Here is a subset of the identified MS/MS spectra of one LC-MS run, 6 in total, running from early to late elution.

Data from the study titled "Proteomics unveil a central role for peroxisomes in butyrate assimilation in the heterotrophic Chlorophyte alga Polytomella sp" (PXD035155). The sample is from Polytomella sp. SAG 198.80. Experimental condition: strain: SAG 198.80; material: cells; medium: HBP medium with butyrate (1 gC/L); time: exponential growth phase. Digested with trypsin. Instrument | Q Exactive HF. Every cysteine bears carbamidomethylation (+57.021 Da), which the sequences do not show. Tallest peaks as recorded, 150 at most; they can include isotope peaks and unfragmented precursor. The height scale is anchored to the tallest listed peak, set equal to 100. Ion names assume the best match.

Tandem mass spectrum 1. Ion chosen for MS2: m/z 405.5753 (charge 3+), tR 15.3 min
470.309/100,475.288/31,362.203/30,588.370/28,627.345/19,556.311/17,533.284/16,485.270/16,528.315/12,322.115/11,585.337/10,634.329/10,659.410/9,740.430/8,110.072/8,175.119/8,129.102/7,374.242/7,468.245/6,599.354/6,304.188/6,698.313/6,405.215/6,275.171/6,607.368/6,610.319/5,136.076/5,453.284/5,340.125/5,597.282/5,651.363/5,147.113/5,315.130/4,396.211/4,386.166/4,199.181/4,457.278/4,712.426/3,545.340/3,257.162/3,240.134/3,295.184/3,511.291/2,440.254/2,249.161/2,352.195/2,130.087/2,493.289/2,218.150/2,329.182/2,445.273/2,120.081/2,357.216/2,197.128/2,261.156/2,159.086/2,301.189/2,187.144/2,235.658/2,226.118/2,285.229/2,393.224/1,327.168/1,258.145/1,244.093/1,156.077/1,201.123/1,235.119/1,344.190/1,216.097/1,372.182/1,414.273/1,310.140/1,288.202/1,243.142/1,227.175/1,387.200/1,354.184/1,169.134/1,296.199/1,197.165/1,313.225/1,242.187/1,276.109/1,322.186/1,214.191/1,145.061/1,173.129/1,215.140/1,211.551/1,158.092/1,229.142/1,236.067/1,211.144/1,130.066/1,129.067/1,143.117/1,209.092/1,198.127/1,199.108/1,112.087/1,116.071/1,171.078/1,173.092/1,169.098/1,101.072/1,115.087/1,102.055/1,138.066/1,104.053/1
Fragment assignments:
| m/z | ion |
|---|---|
| 147.113 | y1 +K |
| 218.150 | y2 +A |
| 275.171 | y3 +G |
| 362.203 | y4 +S |
| 475.288 | y5 +L |
| 588.370 | y6 +L |
| 659.410 | y7 +A |
| 242.187 | b2 +KI |
| 357.216 | b3 +D |
| 485.270 | b4 +Q |
| 243.142 | b4 2+ |
| 556.311 | b5 +A |
| 627.345 | b6 +A |
| 740.430 | b7 +L |
| 129.102 | y1-H2O |
| 130.087 | y1-NH3 |
| 201.123 | y2-NH3 |
| 257.162 | y3-H2O |
| 258.145 | y3-NH3 |
| 344.190 | y4-H2O |
| 173.092 | y4-NH3 2+ |
| 457.278 | y5-H2O |
| 229.142 | y5-H2O 2+ |
| 712.426 | y8-H2O |
| 468.245 | b4-NH3 |
| 610.319 | b6-NH3 |
| 214.191 | a2 |
| 528.315 | a5 |
| 599.354 | a6 |
| 216.097 | int. SGA |
| 315.130 | int. DQA |
| 329.182 | int. LSGA |
| 386.166 | int. DQAA |
| 101.072 | Imm-Q |
Match: KIDQAALLSGAK
Probability: 99%
Bond coverage: 10 of 11

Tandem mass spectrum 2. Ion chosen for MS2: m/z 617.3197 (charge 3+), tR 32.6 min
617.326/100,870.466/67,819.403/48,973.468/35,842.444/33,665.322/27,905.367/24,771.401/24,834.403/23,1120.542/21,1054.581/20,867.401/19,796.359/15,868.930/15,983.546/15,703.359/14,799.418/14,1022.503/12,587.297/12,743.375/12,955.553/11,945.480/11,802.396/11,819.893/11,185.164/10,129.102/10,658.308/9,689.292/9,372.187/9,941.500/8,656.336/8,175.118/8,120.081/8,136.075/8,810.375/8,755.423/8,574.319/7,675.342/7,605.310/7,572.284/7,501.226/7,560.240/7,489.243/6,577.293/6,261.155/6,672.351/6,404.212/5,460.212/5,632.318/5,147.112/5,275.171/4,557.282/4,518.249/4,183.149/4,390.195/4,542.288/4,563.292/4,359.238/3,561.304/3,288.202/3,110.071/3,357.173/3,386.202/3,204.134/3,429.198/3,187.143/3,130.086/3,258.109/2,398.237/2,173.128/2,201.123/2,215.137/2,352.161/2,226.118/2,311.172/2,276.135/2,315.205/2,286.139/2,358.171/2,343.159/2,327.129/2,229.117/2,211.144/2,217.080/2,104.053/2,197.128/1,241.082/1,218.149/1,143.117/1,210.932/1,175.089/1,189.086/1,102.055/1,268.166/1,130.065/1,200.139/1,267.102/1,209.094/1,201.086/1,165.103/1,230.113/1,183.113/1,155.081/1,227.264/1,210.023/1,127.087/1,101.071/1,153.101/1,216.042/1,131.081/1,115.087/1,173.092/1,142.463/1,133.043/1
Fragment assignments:
| m/z | ion |
|---|---|
| 147.112 | y1 +K |
| 261.155 | y2 +N |
| 131.081 | y2 2+ |
| 390.195 | y3 +E |
| 518.249 | y4 +Q |
| 665.322 | y5 +F |
| 796.359 | y6 +M |
| 867.401 | y7 +A |
| 819.403 | y14 2+ |
| 868.930 | y15 2+ +V |
| 799.418 | b7 |
| 870.466 | b8 +A |
| 983.546 | b9 +L |
| 1054.581 | b10 +A |
| 129.102 | y1-H2O |
| 130.086 | y1-NH3 |
| 372.187 | y3-H2O |
| 501.226 | y4-NH3 |
| 185.164 | a2 |
| 955.553 | a9 |
| 429.198 | int. DEAL |
| 101.071 | Imm-Q |
| 102.055 | Imm-E |
| 104.053 | Imm-M |
| 120.081 | Imm-F |
Match: IVVSRDEALAMFQENK
Probability: 99%
Bond coverage: 11 of 15

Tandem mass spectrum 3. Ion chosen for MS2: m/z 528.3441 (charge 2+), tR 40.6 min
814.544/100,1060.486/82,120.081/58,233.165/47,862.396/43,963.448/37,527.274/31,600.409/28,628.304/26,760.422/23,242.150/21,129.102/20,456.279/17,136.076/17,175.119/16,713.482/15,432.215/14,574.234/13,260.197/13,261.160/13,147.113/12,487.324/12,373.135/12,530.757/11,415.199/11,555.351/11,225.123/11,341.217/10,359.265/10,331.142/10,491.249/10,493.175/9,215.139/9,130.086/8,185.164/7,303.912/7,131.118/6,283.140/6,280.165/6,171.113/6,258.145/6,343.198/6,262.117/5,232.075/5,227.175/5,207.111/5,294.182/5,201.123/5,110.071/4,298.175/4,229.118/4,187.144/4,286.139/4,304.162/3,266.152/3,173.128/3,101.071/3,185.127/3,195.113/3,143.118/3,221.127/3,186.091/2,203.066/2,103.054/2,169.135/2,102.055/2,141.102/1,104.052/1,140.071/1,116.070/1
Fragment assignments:
| m/z | ion |
|---|---|
| 147.113 | y1 +K |
| 260.197 | y2 +L |
| 359.265 | y3 +V |
| 487.324 | y4 +Q |
| 600.409 | y5 +L |
| 814.544 | y7 +TL |
| 242.150 | b2 +IQ |
| 343.198 | b3 +T |
| 456.279 | b4 +L |
| 129.102 | y1-H2O |
| 130.086 | y1-NH3 |
| 225.123 | b2-NH3 |
| 341.217 | int. LQV |
| 101.071 | Imm-Q |
Match: IQTLLQVLK
Probability: 99%
Bond coverage: 7 of 8

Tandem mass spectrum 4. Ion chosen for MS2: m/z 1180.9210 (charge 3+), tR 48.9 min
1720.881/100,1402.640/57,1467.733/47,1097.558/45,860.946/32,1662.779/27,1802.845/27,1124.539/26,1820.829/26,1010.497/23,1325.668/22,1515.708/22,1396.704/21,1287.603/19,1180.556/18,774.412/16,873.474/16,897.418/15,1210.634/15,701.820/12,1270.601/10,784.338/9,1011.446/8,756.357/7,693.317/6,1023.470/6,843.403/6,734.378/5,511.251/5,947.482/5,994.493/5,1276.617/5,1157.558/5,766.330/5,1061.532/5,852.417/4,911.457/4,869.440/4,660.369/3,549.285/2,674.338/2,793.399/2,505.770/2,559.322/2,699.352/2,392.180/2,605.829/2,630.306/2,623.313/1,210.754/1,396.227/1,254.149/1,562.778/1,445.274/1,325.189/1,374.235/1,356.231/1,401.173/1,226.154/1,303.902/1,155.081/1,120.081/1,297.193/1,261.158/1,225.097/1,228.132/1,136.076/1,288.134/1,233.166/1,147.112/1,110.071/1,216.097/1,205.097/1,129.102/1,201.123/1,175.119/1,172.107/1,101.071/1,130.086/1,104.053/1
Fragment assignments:
| m/z | ion |
|---|---|
| 147.112 | y1 +K |
| 374.235 | y3 +QV |
| 445.274 | y4 +A |
| 559.322 | y5 +N |
| 660.369 | y6 +T |
| 774.412 | y7 +N |
| 873.474 | y8 +V |
| 505.770 | y9 2+ +H |
| 1097.558 | y10 +S |
| 549.285 | y10 2+ |
| 1210.634 | y11 +I |
| 605.829 | y11 2+ |
| 1325.668 | y12 +D |
| 1396.704 | y13 +A |
| 1467.733 | y14 +A |
| 734.378 | y14 2+ |
| 1720.881 | y17 +PGV |
| 860.946 | y17 2+ |
| 911.457 | y18 2+ +T |
| 784.338 | b7 |
| 897.418 | b8 +L |
| 1011.446 | b9 +N |
| 1124.539 | b10 +L |
| 562.778 | b10 2+ |
| 1287.603 | b11 +Y |
| 1402.640 | b12 +D |
| 701.820 | b12 2+ |
| 1515.708 | b13 +L |
| 1662.779 | b14 +F |
| 1820.829 | b16 +GT |
| 129.102 | y1-H2O |
| 130.086 | y1-NH3 |
| 852.417 | y17-NH3 2+ |
| 1061.532 | y21-NH3 2+ |
| 766.330 | b7-H2O |
| 1270.601 | b11-NH3 |
| 693.317 | b12-NH3 2+ |
| 1802.845 | b16-H2O |
| 1157.558 | b22-NH3 2+ |
| 155.081 | int. PG |
| 201.123 | int. IS |
| 205.097 | int. FG |
| 216.097 | int. SQ |
| 225.097 | int. SH |
| 228.132 | int. QV |
| 254.149 | int. PGV |
| 261.158 | int. LF |
| 392.180 | int. LYD |
| 401.173 | int. NTNA |
| 511.251 | int. PGVAAD |
| 101.071 | Imm-Q |
| 104.053 | Imm-M |
| 110.071 | Imm-H |
| 120.081 | Imm-F |
| 136.076 | Imm-Y |
Match: MNSQVSHLNLYDLFGTPGVAADISHVNTNAQVK
Probability: 99%
Bond coverage: 23 of 32

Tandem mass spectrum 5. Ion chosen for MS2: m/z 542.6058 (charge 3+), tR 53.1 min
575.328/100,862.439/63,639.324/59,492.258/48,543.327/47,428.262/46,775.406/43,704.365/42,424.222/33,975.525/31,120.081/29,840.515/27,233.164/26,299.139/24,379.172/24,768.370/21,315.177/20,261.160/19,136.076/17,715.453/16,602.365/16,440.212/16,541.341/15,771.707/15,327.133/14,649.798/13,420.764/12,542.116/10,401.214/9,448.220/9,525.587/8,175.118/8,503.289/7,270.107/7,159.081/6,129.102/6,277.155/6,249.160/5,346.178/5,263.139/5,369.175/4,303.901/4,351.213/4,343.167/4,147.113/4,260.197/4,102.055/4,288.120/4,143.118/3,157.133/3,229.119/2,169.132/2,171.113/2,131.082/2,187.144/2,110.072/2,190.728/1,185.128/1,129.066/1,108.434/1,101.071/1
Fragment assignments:
| m/z | ion |
|---|---|
| 175.118 | y1 +R |
| 379.172 | y3 +M[+15.9949]G |
| 492.258 | y4 +L |
| 639.324 | y5 +F |
| 768.370 | y6 +E |
| 261.160 | b2 +FI |
| 424.222 | b3 +Y |
| 315.177 | y3-CH4SO |
| 428.262 | y4-CH4SO |
| 575.328 | y5-CH4SO |
| 704.365 | y6-CH4SO |
| 775.406 | y7-CH4SO |
| 862.439 | y8-CH4SO |
| 975.525 | y9-CH4SO |
| 233.164 | a2 |
| 270.107 | int. SAE-H2O |
| 288.120 | int. SAE |
| 102.055 | Imm-E |
| 120.081 | Imm-F |
| 136.076 | Imm-Y |
Match: FIYYLSAEFLM[+15.9949]GR
Probability: 99%
Bond coverage: 7 of 12

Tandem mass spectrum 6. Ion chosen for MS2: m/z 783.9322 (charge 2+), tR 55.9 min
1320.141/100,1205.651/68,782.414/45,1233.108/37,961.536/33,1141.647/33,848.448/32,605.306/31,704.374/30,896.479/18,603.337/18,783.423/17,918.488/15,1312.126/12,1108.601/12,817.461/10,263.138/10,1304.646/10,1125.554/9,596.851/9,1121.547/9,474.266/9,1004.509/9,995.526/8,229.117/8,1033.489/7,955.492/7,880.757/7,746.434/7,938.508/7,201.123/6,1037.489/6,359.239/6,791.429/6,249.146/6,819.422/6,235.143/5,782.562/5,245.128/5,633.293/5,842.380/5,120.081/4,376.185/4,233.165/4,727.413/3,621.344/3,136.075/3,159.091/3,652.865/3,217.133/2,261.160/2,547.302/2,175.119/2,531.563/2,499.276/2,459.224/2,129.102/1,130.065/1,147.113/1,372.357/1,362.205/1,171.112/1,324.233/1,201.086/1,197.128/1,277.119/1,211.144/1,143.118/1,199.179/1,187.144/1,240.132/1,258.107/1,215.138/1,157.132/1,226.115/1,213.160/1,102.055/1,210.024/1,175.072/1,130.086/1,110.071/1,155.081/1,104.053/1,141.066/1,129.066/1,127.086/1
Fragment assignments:
| m/z | ion |
|---|---|
| 147.113 | y1 +K |
| 791.429 | y7 |
| 848.448 | y8 +G |
| 961.536 | y9 +I |
| 1108.601 | y10 +F |
| 1205.651 | y11 +P |
| 603.337 | y11 2+ |
| 652.865 | y12 2+ +V |
| 263.138 | b2 +YV |
| 362.205 | b3 +V |
| 129.102 | y1-H2O |
| 130.086 | y1-NH3 |
| 376.185 | y3-NH3 |
| 245.128 | b2-H2O |
| 235.143 | a2 |
| 102.055 | Imm-E |
| 104.053 | Imm-M |
| 120.081 | Imm-F |
| 136.075 | Imm-Y |
Match: YVVPFIGGIVEM[+15.9949]VK
Probability: 99%
Bond coverage: 7 of 13